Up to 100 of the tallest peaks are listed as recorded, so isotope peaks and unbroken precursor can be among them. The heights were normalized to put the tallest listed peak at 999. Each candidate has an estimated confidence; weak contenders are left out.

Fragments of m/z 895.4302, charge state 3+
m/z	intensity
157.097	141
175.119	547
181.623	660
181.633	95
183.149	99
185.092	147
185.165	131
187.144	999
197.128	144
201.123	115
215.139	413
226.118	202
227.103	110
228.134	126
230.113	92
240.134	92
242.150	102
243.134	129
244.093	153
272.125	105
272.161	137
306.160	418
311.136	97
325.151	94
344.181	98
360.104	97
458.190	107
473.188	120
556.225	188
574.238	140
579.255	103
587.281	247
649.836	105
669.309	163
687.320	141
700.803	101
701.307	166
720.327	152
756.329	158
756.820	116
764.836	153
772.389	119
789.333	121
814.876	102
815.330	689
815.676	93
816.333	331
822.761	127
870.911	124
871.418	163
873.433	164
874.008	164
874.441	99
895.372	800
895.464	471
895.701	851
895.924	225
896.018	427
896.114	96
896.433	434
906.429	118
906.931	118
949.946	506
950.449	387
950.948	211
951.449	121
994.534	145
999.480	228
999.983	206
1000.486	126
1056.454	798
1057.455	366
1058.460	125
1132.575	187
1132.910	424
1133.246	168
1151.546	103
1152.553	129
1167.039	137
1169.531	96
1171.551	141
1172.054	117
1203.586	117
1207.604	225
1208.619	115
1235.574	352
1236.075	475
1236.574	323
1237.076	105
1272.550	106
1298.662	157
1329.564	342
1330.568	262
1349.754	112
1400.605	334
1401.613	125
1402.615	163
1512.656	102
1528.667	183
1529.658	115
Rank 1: TIEDDLVSALVQAGCIPENHGTDMR (prob. 0.99)
Mods: none
Calculated mass: 2683.2582 Da
Mass error: +3.9 ppm
Backbone bonds with an ion: 16 of 24
Precursor neutral mass: 2683.269 Da
Order not fixed by the main ion series: T1-I2, L10-V11, P17-H20, G21-D23
Peaks accounted for:
175.119: y1
187.144: a2
197.128: b2-18
215.139: b2
227.103: int(PE)
228.134: int(VQ)
243.134: int(IE)
244.093: int(EN)
272.161: int(SAL)
306.160: y2
344.181: b3
360.104: int(EDD)
473.188: int(IEDD)
556.225: b5-18
574.238: b5
579.255: y5
669.309: b6-18
687.320: b6
700.803: y13(2+)
701.307: y13(2+)+i
756.329: y14-17(2+)
764.836: y14(2+)
870.911: y16(2+)
871.418: y16(2+)+i
906.429: y17(2+)
906.931: y17(2+)+i
949.946: y18(2+)
950.449: y18(2+)+i
950.948: y18(2+)+2i
951.449: y18(2+)+3i
999.480: y19(2+)
999.983: y19(2+)+i
1000.486: y19(2+)+2i
1056.454: y9
1057.455: y9+i
1058.460: y9+2i
1169.531: y10
1235.574: y23(2+)
1236.075: y23(2+)+i
1236.574: y23(2+)+2i
1237.076: y23(2+)+3i
1272.550: y11
1329.564: y12
1330.568: y12+i
1400.605: y13
1401.613: y13+i
1402.615: y13+2i
1528.667: y14
1529.658: y14+i

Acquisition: The sample analysed here came from Cricetulus griseus. Cells treated briefly with cycloheximide, pelleted, RIPA lysis with sonication, semi-automated SP3 tryptic digestion; nano-LC C18 (50 cm PepMap) 140 min gradient, Orbitrap Eclipse positive-mode DDA with HCD, Orbitrap MS2. Recorded for this sample: strain: CHO-K1GS (non-antibody producing); material: cell pellet; medium: CD FortiCHO with 4 mM L-glutamine; treatment: cycloheximide before harvest; dose: 100 µg/ml for 5 min; time: 96 h (exponential phase). Proteolytic enzyme: trypsin. Setup: Orbitrap Eclipse, HCD.